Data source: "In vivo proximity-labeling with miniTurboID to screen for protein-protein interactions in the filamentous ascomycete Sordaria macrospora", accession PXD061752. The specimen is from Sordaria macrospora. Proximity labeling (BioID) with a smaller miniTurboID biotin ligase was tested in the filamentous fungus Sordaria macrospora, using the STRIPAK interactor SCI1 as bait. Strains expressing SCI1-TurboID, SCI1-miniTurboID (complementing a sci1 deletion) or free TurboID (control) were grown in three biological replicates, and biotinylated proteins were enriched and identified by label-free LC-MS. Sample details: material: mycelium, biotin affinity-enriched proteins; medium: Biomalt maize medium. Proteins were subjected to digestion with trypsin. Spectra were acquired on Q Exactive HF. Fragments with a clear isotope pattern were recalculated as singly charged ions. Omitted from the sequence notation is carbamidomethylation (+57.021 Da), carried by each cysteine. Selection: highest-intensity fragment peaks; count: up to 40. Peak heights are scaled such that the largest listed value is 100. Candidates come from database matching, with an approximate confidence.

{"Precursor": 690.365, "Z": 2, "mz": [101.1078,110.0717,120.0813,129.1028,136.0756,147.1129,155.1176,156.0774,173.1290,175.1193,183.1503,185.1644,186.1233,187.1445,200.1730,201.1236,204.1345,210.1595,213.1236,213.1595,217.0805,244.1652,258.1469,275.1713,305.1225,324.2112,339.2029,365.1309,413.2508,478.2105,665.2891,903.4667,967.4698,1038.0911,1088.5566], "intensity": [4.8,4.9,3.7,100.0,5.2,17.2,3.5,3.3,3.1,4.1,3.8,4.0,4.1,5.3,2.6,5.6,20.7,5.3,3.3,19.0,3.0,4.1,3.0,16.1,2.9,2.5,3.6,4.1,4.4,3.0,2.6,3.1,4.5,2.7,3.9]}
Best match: KVNAPFMM(ox)AVAGK [45%] or KVNAPFM(ox)MAVAGK [45%]
The fragments leave the site open.
Protein match: Elongation factor 1-alpha (SMACR_03426, A0A8S8ZCE2)
Residues: 526-538
Organism: Sordaria macrospora
Observed mass: 1378.715 Da
Marked peaks (first sequence): y(1) (147.1129) | y(2) (204.1345) | y(3) (275.1713) | y(9) (967.4698) | b(4) (413.2508) | y(1)-H2O (129.1028) | y(2)-H2O (186.1233) | y(3)-NH3 (258.1469) | y(11)-CH4SO (1088.5566) | b(2)-H2O (210.1595) | a(1) (101.1078) | a(2) (200.1730) | F immonium (120.0813)